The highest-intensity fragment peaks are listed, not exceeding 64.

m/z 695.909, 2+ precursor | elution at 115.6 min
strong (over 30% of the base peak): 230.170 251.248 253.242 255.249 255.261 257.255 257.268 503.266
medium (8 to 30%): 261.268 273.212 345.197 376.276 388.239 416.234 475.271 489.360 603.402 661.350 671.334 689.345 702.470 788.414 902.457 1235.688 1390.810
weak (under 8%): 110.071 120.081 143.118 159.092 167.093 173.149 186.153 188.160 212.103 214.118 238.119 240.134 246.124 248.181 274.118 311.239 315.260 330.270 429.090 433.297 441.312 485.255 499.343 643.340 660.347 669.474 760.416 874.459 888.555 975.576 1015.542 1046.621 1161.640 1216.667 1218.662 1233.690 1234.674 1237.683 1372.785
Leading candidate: [TMT6plex]-DASWVNLK[TMT6plex]
Conf.: confident, 99%
Modified residues: a TMT 6/10/11-plex tag on the N-terminus and a TMT 6/10/11-plex tag on K8 | Theoretical neutral mass: 1389.8022 Da | Explained intensity: 39% | Backbone bonds with an ion: 7 of 7 | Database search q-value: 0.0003 | Protein: Aldo-keto reductase family 1 member D1 (A0A3Q2CBN5) | Protein positions: 227-234 | Stretches of unproven order: none
Ions assigned:
159.092 imm W
230.170 tag ion
345.197 b1
376.276 y1
388.239 a2
416.234 b2
475.271 a3
485.255 b3-H2O
489.360 y2
503.266 b3
603.402 y3
661.350 a4
671.334 b4-H2O
689.345 b4
702.470 y4
760.416 a5
788.414 b5
874.459 a6
888.555 y5
902.457 b6
975.576 y6
1015.542 b7
1046.621 y7
1390.810 prec

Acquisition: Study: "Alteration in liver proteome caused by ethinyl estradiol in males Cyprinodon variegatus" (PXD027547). Species sampled: Cyprinodon variegatus. Sample conditions: run type: fraction series; material: liver; sex: male; TMT mix: 5 ethinyl estradiol 100 ng/L pools and 5 solvent control (DMSO) pools; time: 7 days exposure. The enzyme used for digestion was trypsin. The experiment used LTQ Orbitrap Elite as its mass spectrometer.